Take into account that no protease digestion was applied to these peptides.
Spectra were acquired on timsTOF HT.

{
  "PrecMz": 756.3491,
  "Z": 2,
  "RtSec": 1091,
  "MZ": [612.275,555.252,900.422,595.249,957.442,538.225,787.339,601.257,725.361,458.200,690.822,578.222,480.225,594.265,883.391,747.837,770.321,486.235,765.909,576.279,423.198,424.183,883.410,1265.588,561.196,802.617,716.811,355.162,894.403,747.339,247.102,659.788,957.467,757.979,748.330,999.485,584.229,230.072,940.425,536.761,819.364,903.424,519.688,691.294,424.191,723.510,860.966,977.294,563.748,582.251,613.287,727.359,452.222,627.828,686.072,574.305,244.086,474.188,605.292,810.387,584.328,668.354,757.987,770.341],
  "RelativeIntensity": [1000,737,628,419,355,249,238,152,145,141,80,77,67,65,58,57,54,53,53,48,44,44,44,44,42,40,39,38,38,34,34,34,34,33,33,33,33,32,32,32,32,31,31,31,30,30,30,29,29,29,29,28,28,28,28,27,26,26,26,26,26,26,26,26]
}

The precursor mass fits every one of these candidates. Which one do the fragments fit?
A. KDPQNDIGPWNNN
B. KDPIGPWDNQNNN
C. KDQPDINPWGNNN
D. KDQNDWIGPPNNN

Best fit: D
For the b and y ions, the match counts are 3 for A, 3 for B, 3 for C and 12 for D.

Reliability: very strong, 99%
What each peak is:
- 247.10: y2
- 355.16: b3-NH3
- 423.20: internal PPNN
- 458.20: y4
- 486.24: b4
- 538.23: y5-NH3
- 555.25: y5
- 576.28: b10²⁺
- 584.23: b5-NH3
- 595.25: y6-NH3
- 601.26: b5
- 612.28: y6
- 725.36: y7
- 747.34: precursor-H2O²⁺
- 747.84: precursor-NH3²⁺
- 770.32: b6-NH3
- 787.34: b6
- 883.39: b7-NH3
- 894.40: y8-NH3
- 900.42: b7
- 940.43: b8-NH3
- 957.44: b8
- 1265.59: b11